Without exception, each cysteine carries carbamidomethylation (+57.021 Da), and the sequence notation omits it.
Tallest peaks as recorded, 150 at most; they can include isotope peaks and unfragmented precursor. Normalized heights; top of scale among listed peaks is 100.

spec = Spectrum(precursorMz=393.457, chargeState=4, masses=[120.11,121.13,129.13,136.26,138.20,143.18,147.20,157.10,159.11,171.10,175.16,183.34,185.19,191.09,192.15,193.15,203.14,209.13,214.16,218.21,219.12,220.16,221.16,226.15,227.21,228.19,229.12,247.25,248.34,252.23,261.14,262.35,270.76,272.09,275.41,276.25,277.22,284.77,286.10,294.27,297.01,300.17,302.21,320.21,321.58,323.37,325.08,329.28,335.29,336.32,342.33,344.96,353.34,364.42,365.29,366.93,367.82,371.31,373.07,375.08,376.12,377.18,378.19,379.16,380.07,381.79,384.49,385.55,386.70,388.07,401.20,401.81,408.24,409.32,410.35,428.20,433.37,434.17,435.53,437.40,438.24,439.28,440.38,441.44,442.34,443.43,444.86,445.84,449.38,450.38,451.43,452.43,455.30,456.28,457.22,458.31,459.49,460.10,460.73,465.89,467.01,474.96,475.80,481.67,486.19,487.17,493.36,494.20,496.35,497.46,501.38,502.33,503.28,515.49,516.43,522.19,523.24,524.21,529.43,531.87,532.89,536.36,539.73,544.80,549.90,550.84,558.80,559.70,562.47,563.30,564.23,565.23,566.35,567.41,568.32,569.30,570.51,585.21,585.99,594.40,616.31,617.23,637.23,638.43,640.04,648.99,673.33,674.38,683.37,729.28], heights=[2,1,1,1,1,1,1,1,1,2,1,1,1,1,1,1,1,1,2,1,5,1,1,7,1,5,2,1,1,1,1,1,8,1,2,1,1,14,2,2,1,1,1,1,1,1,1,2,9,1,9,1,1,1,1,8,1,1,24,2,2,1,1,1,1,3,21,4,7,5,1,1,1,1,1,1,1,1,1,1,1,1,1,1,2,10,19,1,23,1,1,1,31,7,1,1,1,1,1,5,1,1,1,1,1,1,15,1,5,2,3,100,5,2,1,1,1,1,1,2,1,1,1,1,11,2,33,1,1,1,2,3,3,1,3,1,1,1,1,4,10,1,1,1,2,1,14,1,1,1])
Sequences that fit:
1. KPSAALDSYFTDKK (confident, 99%)
Modifications: none | Monoisotopic mass: 1569.8039 Da | Backbone bonds with an ion: 5 of 13 | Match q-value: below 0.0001 | Observed mass: 1569.799 Da | Order not shown by the fragments: K1-P2, S3-A4, S8-K14
Labelled peaks:
b2	226.15
b5 2+	228.19
b6 2+	284.77
y8 3+	335.29
b7 2+	342.33
y9 3+ or y3-NH3	373.07
b4	384.49
b4 iso1	385.55
y7 2+	444.86
y12 3+	449.38
b5	455.30
b5 iso1	456.28
y8-H2O 2+	493.36
y8 2+	502.33
y9-H2O 2+	549.90
y9 2+	558.80
b6	568.32
b6 iso1	569.30
y10 2+	594.40
y12 2+	673.33

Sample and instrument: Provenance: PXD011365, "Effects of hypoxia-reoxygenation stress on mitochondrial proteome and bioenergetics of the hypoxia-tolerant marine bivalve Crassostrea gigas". The sample was prepared from Magallana gigas. Conditions of this sample: material: gill mitochondria; extract: phosphoprotein-enriched mitochondrial proteins. The digestion used trypsin. Fragments were measured at unit resolution, so match them within 0.5 m/z.